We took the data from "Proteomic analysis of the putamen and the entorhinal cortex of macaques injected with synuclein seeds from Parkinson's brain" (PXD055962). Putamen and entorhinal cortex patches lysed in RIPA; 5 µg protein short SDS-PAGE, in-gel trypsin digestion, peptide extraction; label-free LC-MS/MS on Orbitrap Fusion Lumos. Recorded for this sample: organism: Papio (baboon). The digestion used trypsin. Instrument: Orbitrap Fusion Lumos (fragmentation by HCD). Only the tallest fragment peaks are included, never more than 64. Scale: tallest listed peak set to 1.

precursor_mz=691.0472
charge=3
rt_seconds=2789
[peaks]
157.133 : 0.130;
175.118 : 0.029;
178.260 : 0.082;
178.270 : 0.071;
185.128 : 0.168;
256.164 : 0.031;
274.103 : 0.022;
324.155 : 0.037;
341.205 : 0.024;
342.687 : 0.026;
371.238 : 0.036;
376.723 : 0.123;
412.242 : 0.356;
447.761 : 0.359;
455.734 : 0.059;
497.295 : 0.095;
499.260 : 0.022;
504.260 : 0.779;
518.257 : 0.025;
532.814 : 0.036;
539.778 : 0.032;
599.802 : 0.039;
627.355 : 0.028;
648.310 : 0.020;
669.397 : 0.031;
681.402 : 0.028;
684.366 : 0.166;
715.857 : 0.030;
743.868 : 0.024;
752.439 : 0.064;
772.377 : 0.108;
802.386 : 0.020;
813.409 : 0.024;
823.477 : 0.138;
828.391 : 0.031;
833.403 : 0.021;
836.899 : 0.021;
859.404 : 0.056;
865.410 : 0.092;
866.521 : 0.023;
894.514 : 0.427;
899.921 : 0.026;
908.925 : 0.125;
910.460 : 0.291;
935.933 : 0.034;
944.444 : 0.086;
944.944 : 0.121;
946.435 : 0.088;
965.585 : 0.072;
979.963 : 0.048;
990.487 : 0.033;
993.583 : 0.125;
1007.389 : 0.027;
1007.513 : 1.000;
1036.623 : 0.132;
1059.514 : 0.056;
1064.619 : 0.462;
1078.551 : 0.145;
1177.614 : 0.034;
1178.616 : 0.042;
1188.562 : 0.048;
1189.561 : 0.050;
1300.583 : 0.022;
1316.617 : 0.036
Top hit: VRPGSALAAAVAPPEPSEPVR
Confidence in the match: 0.99
Other possibilities: nothing close
Calculated monoisotopic mass: 2070.1222 Da
Mass error: -1.2 ppm
Backbone bonds with an ion: 11 of 20
Residues the ladder does not order: V1-L7, P16-E18, P19-V20
Peak annotations: 1007.513 y9 | 504.260 y9^2 | 1064.619 b12 | 894.514 b10 | 447.761 b10^2 | 412.242 b9^2 | 910.460 y8 | 684.366 y6 | 1078.551 y10 | 823.477 b9 | 1036.623 a12 | 993.583 b11 | 376.723 b8^2 | 497.295 b11^2 | 965.585 a11 | 752.439 b8 | 455.734 y8^2 | 1178.616 y11 13C | 324.155 int. PPE | 371.238 y3 | 532.814 b12^2 | 1177.614 y11 | 990.487 y9-NH3 | 539.778 y10^2 | 175.118 y1 | 681.402 b7 | 342.687 y6^2 | 341.205 b7^2 | 813.409 y7 | 866.521 a10
Another precursor seems to contribute: LAASGEGGLQELSGHFENQK [z=3] - 185.128 b2 | 256.164 b3 | 518.257 y4 | 802.386 y6 | 859.404 y7 | 946.435 y8 | 1059.514 y9 | 1188.562 y10 | 1316.617 y11